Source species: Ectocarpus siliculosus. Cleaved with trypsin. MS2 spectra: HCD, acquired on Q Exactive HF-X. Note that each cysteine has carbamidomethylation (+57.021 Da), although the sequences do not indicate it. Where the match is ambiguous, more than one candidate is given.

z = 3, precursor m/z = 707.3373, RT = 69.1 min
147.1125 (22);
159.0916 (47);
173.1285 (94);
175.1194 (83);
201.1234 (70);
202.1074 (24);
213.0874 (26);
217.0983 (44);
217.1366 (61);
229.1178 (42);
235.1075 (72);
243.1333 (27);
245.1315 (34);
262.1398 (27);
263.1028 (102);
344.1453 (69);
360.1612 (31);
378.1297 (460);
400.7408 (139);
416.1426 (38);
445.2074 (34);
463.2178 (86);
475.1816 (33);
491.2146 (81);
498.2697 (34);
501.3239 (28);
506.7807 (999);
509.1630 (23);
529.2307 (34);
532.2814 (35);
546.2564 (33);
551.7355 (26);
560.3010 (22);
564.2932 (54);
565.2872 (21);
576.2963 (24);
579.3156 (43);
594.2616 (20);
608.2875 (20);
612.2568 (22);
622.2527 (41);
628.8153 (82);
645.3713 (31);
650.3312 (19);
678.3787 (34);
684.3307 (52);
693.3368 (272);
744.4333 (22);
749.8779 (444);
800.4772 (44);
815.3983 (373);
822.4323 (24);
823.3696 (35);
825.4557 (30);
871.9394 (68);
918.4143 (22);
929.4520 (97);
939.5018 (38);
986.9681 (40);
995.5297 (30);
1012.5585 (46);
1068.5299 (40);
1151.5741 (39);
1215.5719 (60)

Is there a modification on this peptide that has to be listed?
Negative.

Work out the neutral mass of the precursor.
Multiplying (m/z − 1.00728) by 3 gives a neutral mass of 2118.990 Da.

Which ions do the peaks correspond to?
ion	m/z
y1 +R	175.12
y4 +AVR	501.32
y7 +VAE	800.48
y7^2+	400.74
y9 +PD	1012.56
y9^2+	506.78
y10^2+ +D	564.29
y11^2+ +E	628.82
y12^2+ +E	693.34
y13^2+ +I	749.88
y14^2+ +M	815.40
y15^2+ +L	871.94
y16^2+ +D	929.45
y17^2+ +D	986.97
b2 +FD	263.10
b3 +D	378.13
b4 +L	491.21
b5 +M	622.25
y9-NH3	995.53
y9-NH3^2+	498.27
y12-H2O^2+	684.33
a2	235.11
a4	463.22
a5	594.26
int. DL-CO	201.12
int. DP	213.09
int. LM-CO	217.14
int. DL	229.12
int. IE	243.13
int. LM	245.13
int. DDL	344.15
int. DLM	360.16

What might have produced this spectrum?
FDDLMIEEDPDVAEAVRR, high